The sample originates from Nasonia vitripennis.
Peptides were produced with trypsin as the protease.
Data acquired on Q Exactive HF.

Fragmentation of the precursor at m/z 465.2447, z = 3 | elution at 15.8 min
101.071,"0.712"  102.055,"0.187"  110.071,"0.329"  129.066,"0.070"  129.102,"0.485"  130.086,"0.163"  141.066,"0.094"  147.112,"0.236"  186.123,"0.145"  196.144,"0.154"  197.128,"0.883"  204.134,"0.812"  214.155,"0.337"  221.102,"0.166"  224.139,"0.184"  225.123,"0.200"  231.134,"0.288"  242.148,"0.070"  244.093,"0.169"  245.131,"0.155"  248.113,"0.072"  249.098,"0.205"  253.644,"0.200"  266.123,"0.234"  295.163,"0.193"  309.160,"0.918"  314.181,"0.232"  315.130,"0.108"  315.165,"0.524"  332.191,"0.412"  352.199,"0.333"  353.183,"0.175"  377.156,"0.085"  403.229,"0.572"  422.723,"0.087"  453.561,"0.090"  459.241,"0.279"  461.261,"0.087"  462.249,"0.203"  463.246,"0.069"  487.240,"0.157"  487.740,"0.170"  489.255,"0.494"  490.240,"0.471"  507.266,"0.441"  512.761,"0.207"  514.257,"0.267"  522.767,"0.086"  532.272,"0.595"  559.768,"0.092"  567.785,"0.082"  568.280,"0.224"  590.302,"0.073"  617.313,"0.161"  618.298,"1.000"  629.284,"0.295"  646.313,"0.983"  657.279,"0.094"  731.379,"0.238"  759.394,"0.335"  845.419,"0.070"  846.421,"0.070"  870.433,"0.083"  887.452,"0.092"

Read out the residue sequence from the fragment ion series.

The precursor ion (m/z 465.2447, charge 3+) has a neutral mass of 1392.712 Da.

From the C-terminus, the y series, with water plus one proton (19.018) as its origin:
y1 147.112: +128.094 = K
y2 204.134: +57.022 = G
y3 332.191: +128.057 = Q
y4 403.229: +71.038 = A
y5 532.272: +129.043 = E
y6 646.313: +114.041 = N
y7 759.394: +113.081 = L/I
y8 887.452: +128.058 = Q
From the last y ion to the whole peptide (MH+): 506.27 = an unread stretch

b ladder, read from the N-terminal end, beginning with a proton (1.007):
b2 242.148: +241.141 = a gap, perhaps L/I + Q
b4 507.266: +265.118 = a gap, perhaps H + Q

These steps get as far as [gap 241.141][gap 265.118]QLNEAQGK, leaving the gaps open. I and L are not distinguished.

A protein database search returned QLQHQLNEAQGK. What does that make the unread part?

Gap 241.141 -> QL (241.143)
Gap 265.118 -> QH (265.117)
Peptide mass: 1392.711 Da (calculated).

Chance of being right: 99%
Labelled peaks: 618.298 [b_5-17] | 646.313 [y_6] | 309.160 [b_5-18^2] | 204.134 [y_2] | 101.071 [a_1] | 532.272 [y_5] | 403.229 [y_4] | 315.165 [y_3-17] | 489.255 [b_4-18] | 129.102 [y_1-18] | 490.240 [b_4-17] | 507.266 [b_4] | 332.191 [y_3] | 214.155 [a_2] | 759.394 [y_7] | 352.199 [b_3-18] | 110.071 [immonium H] | 629.284 [y_6-17] | 459.241 [p-18^3] | 514.257 [y_5-18] | 731.379 [b_6-17] | 147.112 [y_1] | 266.123 [internal QH] | 314.181 [y_3-18] | 568.280 [y_10-17^2] | 512.761 [y_9^2] | 225.123 [b_2-17] | 102.055 [immonium E] | 224.139 [b_2-18] | 353.183 [b_3-17] | 487.740 [b_8-17^2] | 244.093 [internal NE] | 130.086 [y_1-17] | 617.313 [b_5-18] | 487.240 [b_8-18^2] | 245.131 [b_4-18^2] | 186.123 [y_2-18] | 315.130 [internal NEA] | 887.452 [y_8] | 422.723 [b_7-18^2] | 522.767 [b_9-18^2] | 870.433 [y_8-17] | 567.785 [y_10-18^2] | 242.148 [b_2] | 846.421 [b_7-17 isotope] | 845.419 [b_7-17]